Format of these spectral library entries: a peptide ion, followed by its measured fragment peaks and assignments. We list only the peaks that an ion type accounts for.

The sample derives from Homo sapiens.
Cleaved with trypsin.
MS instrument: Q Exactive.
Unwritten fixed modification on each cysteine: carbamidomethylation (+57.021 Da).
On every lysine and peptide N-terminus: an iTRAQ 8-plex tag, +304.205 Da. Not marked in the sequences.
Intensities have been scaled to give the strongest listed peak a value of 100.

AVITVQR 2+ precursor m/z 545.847
  101.071  14 immonium Q
  112.087  15 immonium R-NH3
  158.093  21 y1-NH3
  175.119  100 y1
  286.151  31 y2-NH3
  376.246  62 b1
  475.316  39 b2
  503.293  21 y4
  588.404  20 b3
  616.380  26 y5
  671.436  18 b4-H2O
  689.449  11 b4
  715.447  36 y6
Assignment confidence: near certain

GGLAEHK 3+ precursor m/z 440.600
  102.055  15 immonium E
  110.072  100 immonium H
  294.690  30 y2++
  305.209  15 tag ion
  350.208  6 y3-H2O++
  362.230  12 b1
  391.255  5 a2
  419.252  43 b2
  451.315  54 y1
  504.341  23 a3
  532.337  40 b3
  575.381  5 a4
  588.377  9 y2
  603.373  26 b4
  704.422  7 a5
  732.416  16 b5
Assignment confidence: near certain